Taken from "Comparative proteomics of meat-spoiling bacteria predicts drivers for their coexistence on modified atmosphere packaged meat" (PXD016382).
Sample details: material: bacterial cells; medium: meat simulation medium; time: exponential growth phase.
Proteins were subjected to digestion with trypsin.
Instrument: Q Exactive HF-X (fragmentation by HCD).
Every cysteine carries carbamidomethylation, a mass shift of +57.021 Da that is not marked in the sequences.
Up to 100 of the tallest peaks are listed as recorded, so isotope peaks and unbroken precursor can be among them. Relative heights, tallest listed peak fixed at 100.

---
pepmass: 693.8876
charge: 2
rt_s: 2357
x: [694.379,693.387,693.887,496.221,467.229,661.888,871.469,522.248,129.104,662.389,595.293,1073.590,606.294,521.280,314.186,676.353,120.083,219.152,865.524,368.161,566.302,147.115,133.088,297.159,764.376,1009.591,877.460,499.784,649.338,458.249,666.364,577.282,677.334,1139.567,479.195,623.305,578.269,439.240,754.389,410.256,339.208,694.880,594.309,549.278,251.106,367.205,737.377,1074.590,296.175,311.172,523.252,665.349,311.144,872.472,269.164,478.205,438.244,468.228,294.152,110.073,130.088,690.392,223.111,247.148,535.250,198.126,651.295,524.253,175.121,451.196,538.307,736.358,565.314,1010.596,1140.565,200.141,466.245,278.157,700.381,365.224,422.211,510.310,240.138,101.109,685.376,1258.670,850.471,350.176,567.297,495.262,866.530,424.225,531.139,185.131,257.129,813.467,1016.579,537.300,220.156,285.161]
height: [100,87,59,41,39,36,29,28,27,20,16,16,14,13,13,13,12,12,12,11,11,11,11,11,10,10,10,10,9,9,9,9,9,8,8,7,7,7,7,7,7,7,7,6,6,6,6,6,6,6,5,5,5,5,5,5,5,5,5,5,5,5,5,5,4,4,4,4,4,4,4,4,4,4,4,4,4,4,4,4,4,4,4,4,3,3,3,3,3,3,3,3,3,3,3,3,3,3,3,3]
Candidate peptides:
- KANPVILEPM[Oxidation]MK (tentative)
- KANPVILEPMM[Oxidation]K (tentative)
The fragments leave the site open.
Fragment ions under the best match:
m/z 147.115: y1
m/z 278.157: y2
m/z 522.248: y4
m/z 651.295: y5
m/z 764.376: y6
m/z 877.460: y7
m/z 439.240: y7++
m/z 1073.590: y9
m/z 537.300: y9++
m/z 594.309: y10++
m/z 1258.670: y11
m/z 200.141: b2
m/z 314.186: b3
m/z 510.310: b5
m/z 865.524: b8
m/z 129.104: y1-H2O
m/z 130.088: y1-NH3
m/z 458.249: y4-CH4SO
m/z 700.381: y6-CH4SO
m/z 813.467: y7-CH4SO
m/z 1009.591: y9-CH4SO
m/z 296.175: b3-H2O
m/z 297.159: b3-NH3
m/z 101.109: a1
m/z 661.888: p-CH4SO++
m/z 685.376: p-NH3++
m/z 693.887: p++
m/z 523.252: y4 isotope
m/z 662.389: p-CH4SO++ isotope
m/z 866.530: b8 isotope
m/z 1010.596: y9-CH4SO isotope
m/z 1074.590: y9 isotope